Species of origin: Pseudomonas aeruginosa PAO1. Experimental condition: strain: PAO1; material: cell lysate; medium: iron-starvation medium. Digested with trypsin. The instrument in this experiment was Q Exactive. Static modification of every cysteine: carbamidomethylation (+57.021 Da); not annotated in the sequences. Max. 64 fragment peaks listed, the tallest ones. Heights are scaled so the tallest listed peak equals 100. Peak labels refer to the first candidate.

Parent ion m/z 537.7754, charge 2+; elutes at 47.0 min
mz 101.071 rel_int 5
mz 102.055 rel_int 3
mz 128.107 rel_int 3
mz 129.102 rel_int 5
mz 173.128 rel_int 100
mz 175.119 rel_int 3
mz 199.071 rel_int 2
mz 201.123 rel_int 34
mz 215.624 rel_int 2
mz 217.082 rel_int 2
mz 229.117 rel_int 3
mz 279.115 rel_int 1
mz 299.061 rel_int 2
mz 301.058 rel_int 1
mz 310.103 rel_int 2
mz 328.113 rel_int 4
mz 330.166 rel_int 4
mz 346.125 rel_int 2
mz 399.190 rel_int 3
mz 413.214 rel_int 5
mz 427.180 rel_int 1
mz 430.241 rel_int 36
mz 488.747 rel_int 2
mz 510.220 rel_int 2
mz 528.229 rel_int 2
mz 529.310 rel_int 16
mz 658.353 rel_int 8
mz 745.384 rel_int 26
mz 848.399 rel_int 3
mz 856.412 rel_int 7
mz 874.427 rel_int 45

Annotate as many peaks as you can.
imm. E (102.055); a2 (173.128); y1 (175.119); int. ES-18 (199.071); b2 (201.123); int. ES (217.082); int. VE (229.117); int. ESE-18 (328.113); b3 (330.166); int. ESE (346.125); b4-18 (399.190); y4-17 (413.214); y4 (430.241); b5-18 (528.229); y5 (529.310); y6 (658.353); y7 (745.384); y8-18 (856.412); y8 (874.427)

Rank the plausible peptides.
TVESEVPSAR (confidence 99%)

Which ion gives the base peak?
m/z: 173.128 | Ion: a2 | Description: the first 2 residues (TV), charge 1+, minus CO

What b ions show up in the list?
b2 and b3.